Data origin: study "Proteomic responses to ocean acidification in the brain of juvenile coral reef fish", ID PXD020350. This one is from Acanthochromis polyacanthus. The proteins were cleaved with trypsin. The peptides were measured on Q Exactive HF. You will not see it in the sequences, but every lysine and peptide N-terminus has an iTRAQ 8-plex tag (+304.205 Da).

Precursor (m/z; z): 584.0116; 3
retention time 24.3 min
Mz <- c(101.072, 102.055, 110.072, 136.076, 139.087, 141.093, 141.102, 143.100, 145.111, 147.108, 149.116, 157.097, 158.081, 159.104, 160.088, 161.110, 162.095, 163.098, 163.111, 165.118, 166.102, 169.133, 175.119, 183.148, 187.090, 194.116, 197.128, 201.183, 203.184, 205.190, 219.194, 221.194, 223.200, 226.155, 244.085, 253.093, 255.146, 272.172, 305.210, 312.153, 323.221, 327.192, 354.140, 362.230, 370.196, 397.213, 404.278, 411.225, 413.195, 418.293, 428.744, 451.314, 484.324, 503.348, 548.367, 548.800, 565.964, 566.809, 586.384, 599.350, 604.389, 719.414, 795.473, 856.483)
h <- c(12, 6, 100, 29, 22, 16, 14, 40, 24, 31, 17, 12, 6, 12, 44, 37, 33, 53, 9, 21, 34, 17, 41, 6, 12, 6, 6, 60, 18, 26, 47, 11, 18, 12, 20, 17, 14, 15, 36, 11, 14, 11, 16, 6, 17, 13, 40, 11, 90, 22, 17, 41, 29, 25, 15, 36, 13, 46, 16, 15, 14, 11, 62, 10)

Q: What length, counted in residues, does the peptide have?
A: Number of residues: 13.

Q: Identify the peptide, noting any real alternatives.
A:
#1 VVTHDVPVDVIPR: 99%

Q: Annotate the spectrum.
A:
110.072 → imm. H
175.119 → y1
255.146 → y2-NH3
272.172 → y2
305.210 → tag ion
312.153 → int. DVP
354.140 → int. THD
362.230 → b4-H2O 2+
404.278 → b1
411.225 → int. DVPV
428.744 → b5 2+
484.324 → y4
503.348 → b2
586.384 → b3-H2O
599.350 → y5
795.473 → y7
856.483 → b5

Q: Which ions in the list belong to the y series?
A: y1, y2, y4, y5 and y7.